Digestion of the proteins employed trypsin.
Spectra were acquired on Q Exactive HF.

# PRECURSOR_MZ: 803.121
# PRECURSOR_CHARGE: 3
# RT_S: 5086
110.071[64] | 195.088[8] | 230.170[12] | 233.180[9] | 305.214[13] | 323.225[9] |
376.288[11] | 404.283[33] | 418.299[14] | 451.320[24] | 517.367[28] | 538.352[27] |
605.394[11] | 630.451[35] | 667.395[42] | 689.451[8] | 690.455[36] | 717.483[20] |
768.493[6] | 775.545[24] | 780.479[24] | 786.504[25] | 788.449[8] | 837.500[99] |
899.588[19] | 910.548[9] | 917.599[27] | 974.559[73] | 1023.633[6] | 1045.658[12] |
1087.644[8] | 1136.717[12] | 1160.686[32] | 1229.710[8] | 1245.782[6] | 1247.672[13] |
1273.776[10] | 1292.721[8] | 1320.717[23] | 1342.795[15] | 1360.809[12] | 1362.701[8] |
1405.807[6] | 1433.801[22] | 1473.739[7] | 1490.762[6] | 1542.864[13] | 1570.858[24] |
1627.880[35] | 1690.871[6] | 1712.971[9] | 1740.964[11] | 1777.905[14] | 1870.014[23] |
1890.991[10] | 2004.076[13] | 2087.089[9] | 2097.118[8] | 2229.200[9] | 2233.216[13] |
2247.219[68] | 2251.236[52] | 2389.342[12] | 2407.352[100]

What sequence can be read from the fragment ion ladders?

Charge 3+ and m/z 803.121 put the neutral mass of the precursor at 2406.341 Da.

For the y series, read from the C-terminus and start from water plus a proton (19.018):
y1 451.320: +432.302 = K(+304.21)
y2 538.352: +87.032 = S
y3 667.395: +129.043 = E
y4 780.479: +113.084 = L/I
y5 837.500: +57.021 = G
y6 974.559: +137.059 = H
y7 1087.644: +113.085 = L/I
y8 1247.672: +160.028 = C(+57.02)
y9 1362.701: +115.029 = D
y10 1490.762: +128.061 = Q
y12 1690.871: +200.109 = possibly L/I + S, or T + V (order not shown)
y13 1777.905: +87.034 = S
y14 1890.991: +113.086 = L/I
y15 2004.076: +113.085 = L/I
Intact peptide (MH+) less the final y ion: 403.27 = V with the terminal +304.21

b series, N-terminal end first, starting from the mass of a proton (1.007):
b1 404.283: +403.276 = V with the terminal +304.21
b2 517.367: +113.084 = L/I
b3 630.451: +113.084 = L/I
b4 717.483: +87.032 = S
b6 917.599: +200.116 = possibly L/I + S, or T + V (order not shown)
b7 1045.658: +128.059 = Q
b8 1160.686: +115.028 = D
b9 1320.717: +160.031 = C(+57.02)
b10 1433.801: +113.084 = L/I
b11 1570.858: +137.057 = H
b12 1627.880: +57.022 = G
b13 1740.964: +113.084 = L/I
b14 1870.014: +129.050 = E
From the last b ion up to MH+ less water: 519.32 = possibly K(+304.21) + S (order not shown)

These singly charged ions give only part of the sequence: [TMTpro]-VLLS[200.116 Da]QDC[Carbamidomethyl]LHGLESK[TMTpro]. Any L could be I.

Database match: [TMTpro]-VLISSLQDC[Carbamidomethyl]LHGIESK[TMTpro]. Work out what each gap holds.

200.116: SL, 200.116 by calculation
Peptide mass: 2406.344 Da (calculated).

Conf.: 0.99
Peak annotations:
m/z 451.320: y1
m/z 538.352: y2
m/z 667.395: y3
m/z 780.479: y4
m/z 837.500: y5
m/z 974.559: y6
m/z 1087.644: y7
m/z 1247.672: y8
m/z 1362.701: y9
m/z 1490.762: y10
m/z 1690.871: y12
m/z 1777.905: y13
m/z 1890.991: y14
m/z 2004.076: y15
m/z 404.283: b1
m/z 517.367: b2
m/z 630.451: b3
m/z 717.483: b4
m/z 917.599: b6
m/z 1045.658: b7
m/z 1160.686: b8
m/z 1320.717: b9
m/z 1433.801: b10
m/z 1570.858: b11
m/z 1627.880: b12
m/z 1740.964: b13
m/z 1870.014: b14
m/z 1473.739: y10-NH3
m/z 786.504: b5-H2O
m/z 899.588: b6-H2O
m/z 376.288: a1
m/z 1292.721: a9
m/z 1405.807: a10
m/z 1542.864: a11
m/z 1712.971: a13
m/z 2407.352: precursor
m/z 195.088: int(HG)
m/z 110.071: immonium H
m/z 305.214: tag ion